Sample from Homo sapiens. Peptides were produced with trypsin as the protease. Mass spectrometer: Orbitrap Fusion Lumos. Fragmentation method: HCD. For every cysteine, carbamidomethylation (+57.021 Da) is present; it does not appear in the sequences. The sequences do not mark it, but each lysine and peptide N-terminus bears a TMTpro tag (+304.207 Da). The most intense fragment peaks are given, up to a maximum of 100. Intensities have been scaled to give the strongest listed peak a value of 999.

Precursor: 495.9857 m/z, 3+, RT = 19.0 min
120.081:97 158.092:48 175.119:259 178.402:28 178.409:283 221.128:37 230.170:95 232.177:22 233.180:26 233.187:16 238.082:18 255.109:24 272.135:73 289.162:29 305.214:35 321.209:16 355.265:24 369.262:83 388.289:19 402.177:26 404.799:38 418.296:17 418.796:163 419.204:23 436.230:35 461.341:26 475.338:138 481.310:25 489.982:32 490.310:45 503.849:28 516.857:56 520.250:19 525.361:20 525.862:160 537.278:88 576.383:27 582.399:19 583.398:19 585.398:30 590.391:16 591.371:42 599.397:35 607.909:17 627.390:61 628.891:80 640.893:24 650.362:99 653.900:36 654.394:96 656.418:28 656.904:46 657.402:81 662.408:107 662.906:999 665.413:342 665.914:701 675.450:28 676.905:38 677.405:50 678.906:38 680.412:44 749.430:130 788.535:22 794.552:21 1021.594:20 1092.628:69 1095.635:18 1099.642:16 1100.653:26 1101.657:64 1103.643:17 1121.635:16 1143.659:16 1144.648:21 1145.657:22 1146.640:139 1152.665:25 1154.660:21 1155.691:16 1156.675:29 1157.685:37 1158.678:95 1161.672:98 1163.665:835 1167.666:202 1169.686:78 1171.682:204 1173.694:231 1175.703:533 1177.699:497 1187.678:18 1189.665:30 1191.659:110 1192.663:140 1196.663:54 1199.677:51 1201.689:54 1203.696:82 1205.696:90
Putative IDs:
1. KVITFNR [very high, 99%]
Cleavages seen: 6 of 6; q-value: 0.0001; From protein: Hypoxia up-regulated protein 1 (HYOU1, Q9Y4L1); Protein positions: 480-486; Organism: Homo sapiens; Neutral mass: 1484.935 Da; Order taken from the database: none
Assigned peaks: 120.081 (F immonium); 158.092 (y1-NH3); 175.119 (y1); 272.135 (y2-NH3); 289.162 (y2); 305.214 (whole tag); 369.262 (b1²⁺); 418.796 (b2²⁺); 419.204 (y3-NH3); 436.230 (y3); 475.338 (b3²⁺); 489.982 (parent-H2O³⁺); 490.310 (parent-NH3³⁺); 516.857 (b4-H2O²⁺); 520.250 (y4-NH3); 525.862 (b4²⁺); 537.278 (y4); 590.391 (b5-H2O²⁺); 599.397 (b5²⁺); 650.362 (y5); 656.418 (b6²⁺); 749.430 (y6)